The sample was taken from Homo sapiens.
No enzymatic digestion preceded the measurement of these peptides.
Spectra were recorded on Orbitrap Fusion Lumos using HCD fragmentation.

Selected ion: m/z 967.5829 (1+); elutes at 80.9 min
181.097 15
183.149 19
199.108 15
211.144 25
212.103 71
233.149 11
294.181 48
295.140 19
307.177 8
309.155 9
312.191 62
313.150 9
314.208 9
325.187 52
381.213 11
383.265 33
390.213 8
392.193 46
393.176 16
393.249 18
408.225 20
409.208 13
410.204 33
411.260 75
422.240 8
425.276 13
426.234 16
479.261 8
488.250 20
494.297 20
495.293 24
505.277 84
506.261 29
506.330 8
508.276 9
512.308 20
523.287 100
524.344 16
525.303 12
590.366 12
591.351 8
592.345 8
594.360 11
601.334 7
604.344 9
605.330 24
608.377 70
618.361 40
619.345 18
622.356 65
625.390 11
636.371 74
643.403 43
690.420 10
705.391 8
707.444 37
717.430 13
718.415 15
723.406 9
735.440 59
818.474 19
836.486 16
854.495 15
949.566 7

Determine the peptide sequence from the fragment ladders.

With m/z 967.5829 and charge 1+, the precursor has a neutral mass of 966.576 Da.

The y ions, taken from the C-terminus, build up from water plus a proton (19.018):
y2 233.149: +214.131 = possibly L/I + T
y? 643.403: +410.254 = a stretch of undetermined residues
y? 854.495: +211.092 = possibly N + P
The whole peptide (MH+) lies 113.09 above the last y ion, matching L/I

b series, read from the N-terminus, beginning at a proton (1.007):
b2 211.144: +210.137 = possibly L/I + P
b3 325.187: +114.043 = N
b4 422.240: +97.053 = P
b5 523.287: +101.047 = T
b6 636.371: +113.084 = L/I
b7 735.440: +99.069 = V
b8 836.486: +101.046 = T
(MH+ - H2O) less the final b ion: 113.09 = L/I

Given the precursor mass, the b ion at 211.144 and the y ion at 854.495 break bonds that are 97.05 apart: P

Peptide match LPNPTLVTI; calc. mass 966.575 Da. The ladders do not distinguish L from I.

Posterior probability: 99%
Fragment assignments: 181.097 [internal PT-H2O] | 183.149 [a2] | 199.108 [internal PT] | 211.144 [b2] | 212.103 [internal PN] | 233.149 [y2] | 294.181 [internal PTL-H2O] | 295.140 [internal NPT-H2O] | 309.155 [internal PNP] | 312.191 [internal PTL] | 313.150 [internal NPT] | 314.208 [y3-H2O] | 325.187 [b3] | 410.204 [internal PNPT] | 411.260 [internal PTLV] | 422.240 [b4] | 426.234 [internal NPTL] | 495.293 [a5] | 505.277 [b5-H2O] | 506.261 [b5-NH3] | 512.308 [internal PTLVT] | 523.287 [b5] | 608.377 [a6] | 618.361 [b6-H2O] | 619.345 [b6-NH3] | 622.356 [internal PNPTLV] | 625.390 [y6-H2O] | 636.371 [b6] | 643.403 [y6] | 707.444 [a7] | 717.430 [b7-H2O] | 718.415 [b7-NH3] | 735.440 [b7] | 818.474 [b8-H2O] | 836.486 [b8] | 854.495 [y8] | 949.566 [p-H2O]